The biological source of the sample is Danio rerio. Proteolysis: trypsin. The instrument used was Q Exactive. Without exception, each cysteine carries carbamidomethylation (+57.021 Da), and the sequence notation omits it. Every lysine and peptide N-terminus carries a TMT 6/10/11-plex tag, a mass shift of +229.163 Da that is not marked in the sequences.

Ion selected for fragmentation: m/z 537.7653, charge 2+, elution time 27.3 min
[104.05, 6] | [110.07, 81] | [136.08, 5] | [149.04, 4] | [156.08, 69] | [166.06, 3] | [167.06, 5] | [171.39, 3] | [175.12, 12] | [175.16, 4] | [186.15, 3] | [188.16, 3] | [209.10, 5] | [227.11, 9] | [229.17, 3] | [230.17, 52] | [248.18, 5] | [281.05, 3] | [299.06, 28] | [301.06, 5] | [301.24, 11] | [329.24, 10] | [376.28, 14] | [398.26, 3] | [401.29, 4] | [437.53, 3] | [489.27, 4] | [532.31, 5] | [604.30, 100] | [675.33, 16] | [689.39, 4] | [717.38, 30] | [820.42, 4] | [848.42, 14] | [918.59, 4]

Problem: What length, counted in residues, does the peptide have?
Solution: Residues: 7.

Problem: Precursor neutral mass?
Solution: From (m/z − 1.00728) × 2 we get 1073.516 Da.

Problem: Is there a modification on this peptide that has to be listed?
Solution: No, none to report.

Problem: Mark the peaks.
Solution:
156.08	y1 +H
227.11	y2 +A
329.24	b1 +V
489.27	b2 +C
604.30	b3 +D
717.38	b4 +L
848.42	b5 +M
209.10	y2-18
301.24	a1
689.39	a4
820.42	a5
104.05	immonium M
110.07	immonium H
230.17	cleaved tag

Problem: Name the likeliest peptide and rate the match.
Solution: VCDLMAH (99%)

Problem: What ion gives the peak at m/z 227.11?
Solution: What appears at m/z 227.11 is y2, namely the last 2 residues (AH), charge 1+.

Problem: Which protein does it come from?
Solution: Glyceraldehyde-3-phosphate dehydrogenase (gapdh, Q5XJ10), residues 322 to 328.

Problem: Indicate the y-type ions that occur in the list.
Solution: y1 and y2.